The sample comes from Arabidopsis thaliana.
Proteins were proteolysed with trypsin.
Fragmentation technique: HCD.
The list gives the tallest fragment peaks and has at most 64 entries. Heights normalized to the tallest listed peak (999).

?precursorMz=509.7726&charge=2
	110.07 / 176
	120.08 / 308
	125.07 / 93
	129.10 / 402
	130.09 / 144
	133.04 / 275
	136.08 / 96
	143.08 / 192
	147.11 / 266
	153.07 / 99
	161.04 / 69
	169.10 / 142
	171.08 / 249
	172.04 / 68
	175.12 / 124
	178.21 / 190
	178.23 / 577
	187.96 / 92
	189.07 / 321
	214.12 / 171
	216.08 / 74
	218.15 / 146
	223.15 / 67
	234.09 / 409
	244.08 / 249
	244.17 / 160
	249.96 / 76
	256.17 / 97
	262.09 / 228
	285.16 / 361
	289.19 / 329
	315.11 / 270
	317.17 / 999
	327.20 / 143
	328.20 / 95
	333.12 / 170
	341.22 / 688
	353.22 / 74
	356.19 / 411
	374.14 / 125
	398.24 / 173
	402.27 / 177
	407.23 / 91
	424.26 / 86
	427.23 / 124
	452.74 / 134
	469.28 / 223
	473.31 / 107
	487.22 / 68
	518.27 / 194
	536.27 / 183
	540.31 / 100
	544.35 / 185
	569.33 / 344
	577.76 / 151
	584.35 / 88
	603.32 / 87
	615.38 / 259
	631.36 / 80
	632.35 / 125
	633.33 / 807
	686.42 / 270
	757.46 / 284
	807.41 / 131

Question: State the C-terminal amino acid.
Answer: Lysine, written K.

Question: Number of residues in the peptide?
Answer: Its length is 11 residues.

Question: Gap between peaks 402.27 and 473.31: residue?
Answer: Gap of 71.04 observed, consistent with residue mass 71.04 for alanine (A).

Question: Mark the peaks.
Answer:
147.11: y1
218.15: y2
289.19: y3
402.27: y4
473.31: y5
544.35: y6
615.38: y7
686.42: y8
757.46: y9
262.09: b2
333.12: b3
129.10: y1-H2O
130.09: y1-NH3
244.08: b2-H2O
315.11: b3-H2O
133.04: a1
234.09: a2
214.12: internal-AAA
256.17: internal-AAI
327.20: internal-AAAI

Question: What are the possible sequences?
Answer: C[Carbamidomethyl]TAAAAAIAAK (prob. 0.99)

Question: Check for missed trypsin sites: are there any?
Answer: Count: 0.

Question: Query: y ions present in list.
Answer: y1, y2, y3, y4, y5, y6, y7, y8 and y9.

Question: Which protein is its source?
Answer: Uncharacterized protein (C24_LOCUS26756, A0A5S9YIJ5), residues 51 to 61 (other genes whose proteins hold it: 2).